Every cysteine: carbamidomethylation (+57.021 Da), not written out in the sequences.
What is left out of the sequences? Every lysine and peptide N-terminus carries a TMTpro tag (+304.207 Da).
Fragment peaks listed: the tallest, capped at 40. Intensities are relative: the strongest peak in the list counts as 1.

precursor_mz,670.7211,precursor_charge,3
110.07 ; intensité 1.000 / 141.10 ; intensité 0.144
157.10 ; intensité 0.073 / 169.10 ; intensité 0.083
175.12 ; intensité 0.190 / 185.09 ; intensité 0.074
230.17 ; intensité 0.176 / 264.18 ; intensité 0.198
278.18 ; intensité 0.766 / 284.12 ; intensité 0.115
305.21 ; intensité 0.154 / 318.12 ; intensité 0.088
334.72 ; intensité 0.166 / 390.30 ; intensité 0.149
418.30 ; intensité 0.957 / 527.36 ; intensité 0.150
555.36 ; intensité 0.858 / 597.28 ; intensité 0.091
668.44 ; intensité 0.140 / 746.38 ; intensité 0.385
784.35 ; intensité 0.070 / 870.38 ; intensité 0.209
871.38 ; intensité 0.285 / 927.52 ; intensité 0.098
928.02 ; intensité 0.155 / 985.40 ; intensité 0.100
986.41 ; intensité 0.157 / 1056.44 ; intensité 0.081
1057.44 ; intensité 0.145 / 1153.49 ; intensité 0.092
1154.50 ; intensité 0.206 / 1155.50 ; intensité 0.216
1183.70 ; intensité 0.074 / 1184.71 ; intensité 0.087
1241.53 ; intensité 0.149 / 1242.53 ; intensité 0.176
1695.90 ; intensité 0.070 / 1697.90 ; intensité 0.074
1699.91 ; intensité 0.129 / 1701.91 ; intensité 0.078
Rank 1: ALDKLDGTEINGR
Confidence: 0.55
Observed mass: 2009.141 Da
Peak annotations: {"y1": 175.12, "intact tag": 305.21, "y7": 746.38}
Likely also present: LHLVSPADSGEYVCR (3+), giving b2 555.36, y4 597.28, b3 668.44, y7 870.38, y8 985.40, y9 1056.44, y10 1153.49

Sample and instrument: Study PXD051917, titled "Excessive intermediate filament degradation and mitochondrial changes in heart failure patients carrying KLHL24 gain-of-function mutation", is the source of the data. Sample origin: Homo sapiens. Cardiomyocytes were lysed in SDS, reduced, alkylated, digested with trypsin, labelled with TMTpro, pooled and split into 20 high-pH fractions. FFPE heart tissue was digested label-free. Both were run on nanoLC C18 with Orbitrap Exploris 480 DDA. The proteins were cleaved with trypsin. Measured on Orbitrap Exploris 480 (HCD).